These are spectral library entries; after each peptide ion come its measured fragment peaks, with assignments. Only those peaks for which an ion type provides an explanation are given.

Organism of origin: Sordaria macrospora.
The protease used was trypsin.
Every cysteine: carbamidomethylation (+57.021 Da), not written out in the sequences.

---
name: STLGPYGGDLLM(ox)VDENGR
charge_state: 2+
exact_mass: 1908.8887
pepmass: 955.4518
ions:
  1608.7410: 26  # y(15)
  1551.7028: 47  # y(14)
  1544.7283: 12  # y(15)-CH4SO
  1487.7134: 32  # y(14)-CH4SO
  1454.6560: 30  # y(13)
  1390.6665: 16  # y(13)-CH4SO
  1291.5944: 100  # y(12)
  1234.5649: 45  # y(11)
  1227.5930: 67  # y(12)-CH4SO
  1177.5573: 19  # y(10)
  1170.5725: 32  # y(11)-CH4SO
  1113.5491: 14  # y(10)-CH4SO
  1062.5236: 31  # y(9)
  998.5228: 25  # y(9)-CH4SO
  949.4418: 39  # y(8)
  885.4424: 24  # y(8)-CH4SO
  836.3555: 51  # y(7)
  804.8660: 22  # y(15)++
  776.3556: 36  # y(14)++
  772.3575: 26  # y(7)-CH4SO
  744.3572: 12  # y(14)-CH4SO++
  689.3196: 40  # y(6)
  590.2532: 45  # y(5)
  490.1917: 15  # int. PYGGD
  475.2263: 34  # y(4)
  359.1913: 8  # b(4)
  346.1830: 14  # y(3)
  318.1443: 14  # int. GPY
  284.1597: 18  # b(3)-H2O
  261.1234: 12  # int. PY
  233.1280: 25  # int. PY-CO
  232.1410: 11  # y(2)
  189.0868: 13  # b(2)
  155.0813: 12  # int. GP
  136.0735: 9  # imm. Y
Assignment confidence: 99%

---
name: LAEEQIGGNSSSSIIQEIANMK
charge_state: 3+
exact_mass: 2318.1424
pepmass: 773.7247
ions:
  1373.6466: 7  # b(14)
  1242.5514: 18  # b(13)-H2O
  1155.5453: 6  # b(12)-H2O
  946.5071: 100  # y(8)
  912.4457: 9  # b(9)
  833.4189: 65  # y(7)
  816.3926: 42  # y(7)-NH3
  705.3535: 45  # y(6)
  684.3529: 30  # b(6)
  667.3330: 6  # b(6)-NH3
  576.3174: 25  # y(5)
  571.2732: 19  # b(5)
  463.2305: 31  # y(4)
  443.2156: 6  # b(4)
  392.1970: 32  # y(3)
  375.1703: 5  # y(3)-NH3
  371.1907: 13  # int. EQI
  278.1532: 6  # y(2)
  258.1085: 9  # int. EQ
  242.1495: 11  # int. QI
  201.1222: 6  # int. SI
  185.1287: 8  # b(2)
  171.1121: 6  # int. IG
Assignment confidence: 99%

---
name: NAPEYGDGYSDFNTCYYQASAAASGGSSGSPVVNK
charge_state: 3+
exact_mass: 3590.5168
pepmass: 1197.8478
ions:
  1446.7236: 10  # y(17)
  1375.6757: 28  # y(16)
  1288.6564: 17  # y(15)
  1217.6116: 63  # y(14)
  1169.4309: 10  # b(11)
  1146.5747: 77  # y(13)
  1128.5538: 7  # y(13)-H2O
  1075.5397: 100  # y(12)
  1058.5159: 7  # y(12)-NH3
  1054.3994: 8  # b(10)
  988.5066: 84  # y(11)
  967.3754: 24  # b(9)
  950.3488: 11  # b(9)-NH3
  931.4857: 47  # y(10)
  874.4723: 11  # y(9)
  787.4392: 25  # y(8)
  700.4012: 26  # y(7)
  643.3743: 11  # y(6)
  575.2474: 11  # b(5)
  562.2147: 21  # int. PEYGD
  556.3451: 71  # y(5)
  412.1814: 12  # b(4)
  390.1663: 11  # int. PEY
  363.1647: 7  # int. FNT
  360.2237: 36  # y(3)
  292.1292: 15  # int. YQ
Assignment confidence: 99%